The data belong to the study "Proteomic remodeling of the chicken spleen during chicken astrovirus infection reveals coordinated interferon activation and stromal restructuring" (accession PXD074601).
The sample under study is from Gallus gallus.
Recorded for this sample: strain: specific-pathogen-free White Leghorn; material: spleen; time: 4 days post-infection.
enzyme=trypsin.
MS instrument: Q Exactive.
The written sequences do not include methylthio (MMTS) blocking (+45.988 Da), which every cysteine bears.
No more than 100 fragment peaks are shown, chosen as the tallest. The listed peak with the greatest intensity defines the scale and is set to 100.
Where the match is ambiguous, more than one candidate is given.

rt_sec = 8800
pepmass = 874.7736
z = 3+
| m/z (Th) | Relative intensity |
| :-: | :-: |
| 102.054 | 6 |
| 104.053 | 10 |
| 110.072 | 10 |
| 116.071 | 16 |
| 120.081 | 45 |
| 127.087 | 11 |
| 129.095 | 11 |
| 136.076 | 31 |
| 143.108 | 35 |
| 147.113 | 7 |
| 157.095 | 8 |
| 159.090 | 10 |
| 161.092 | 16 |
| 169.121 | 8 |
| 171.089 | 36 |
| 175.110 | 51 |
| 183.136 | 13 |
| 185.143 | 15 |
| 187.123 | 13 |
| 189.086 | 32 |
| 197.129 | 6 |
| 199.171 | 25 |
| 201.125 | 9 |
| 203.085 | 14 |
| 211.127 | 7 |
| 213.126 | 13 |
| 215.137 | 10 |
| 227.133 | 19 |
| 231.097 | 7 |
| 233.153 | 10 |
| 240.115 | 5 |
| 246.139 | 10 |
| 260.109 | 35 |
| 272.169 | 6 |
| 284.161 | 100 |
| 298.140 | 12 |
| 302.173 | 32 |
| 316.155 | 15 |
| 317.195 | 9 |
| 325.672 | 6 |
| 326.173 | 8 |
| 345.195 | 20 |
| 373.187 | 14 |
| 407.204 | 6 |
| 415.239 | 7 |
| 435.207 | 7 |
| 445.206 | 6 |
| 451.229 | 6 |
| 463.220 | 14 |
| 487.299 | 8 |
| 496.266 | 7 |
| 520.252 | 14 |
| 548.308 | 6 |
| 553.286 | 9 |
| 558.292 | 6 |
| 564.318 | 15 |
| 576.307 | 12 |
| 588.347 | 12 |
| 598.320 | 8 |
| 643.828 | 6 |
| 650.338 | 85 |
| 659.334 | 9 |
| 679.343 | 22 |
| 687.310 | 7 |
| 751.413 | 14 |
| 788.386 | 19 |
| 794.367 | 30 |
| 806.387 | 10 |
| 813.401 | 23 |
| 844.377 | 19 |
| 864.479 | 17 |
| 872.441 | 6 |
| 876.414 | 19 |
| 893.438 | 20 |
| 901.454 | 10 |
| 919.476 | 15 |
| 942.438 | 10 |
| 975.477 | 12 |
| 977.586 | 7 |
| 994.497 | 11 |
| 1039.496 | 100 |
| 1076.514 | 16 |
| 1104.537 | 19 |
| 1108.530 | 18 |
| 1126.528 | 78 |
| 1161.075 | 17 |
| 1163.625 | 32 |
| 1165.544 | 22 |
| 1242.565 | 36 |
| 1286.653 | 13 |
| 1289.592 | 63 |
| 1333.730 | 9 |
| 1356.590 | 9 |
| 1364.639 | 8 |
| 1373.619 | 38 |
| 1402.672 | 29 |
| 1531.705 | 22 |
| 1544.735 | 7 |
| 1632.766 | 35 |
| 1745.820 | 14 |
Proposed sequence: STLIN[Deamidated]SLFLTELYSPEYPGPSHR
Confidence: 0.65
Also possible: none found
Precursor neutral mass: 2621.299 Da
Matched peaks:
496.266	y4
553.286	y5
650.338	y6
325.672	y6 2+
813.401	y7
407.204	y7 2+
942.438	y8
1039.496	y9
520.252	y9 2+
1126.528	y10
1289.592	y11
1402.672	y12
1531.705	y13
1632.766	y14
1104.537	y19 2+
1161.075	y20 2+
189.086	b2
302.173	b3
1333.730	b12
1108.530	y10-H2O
994.497	y17-H2O 2+
284.161	b3-H2O
161.092	a2
197.129	int(TL-H2O)
201.125	int(SL)
215.137	int(TL)
231.097	int(TE)
463.220	int(N[Deamidated]SLF)
102.054	imm(E)
110.072	imm(H)
120.081	imm(F)
136.076	imm(Y)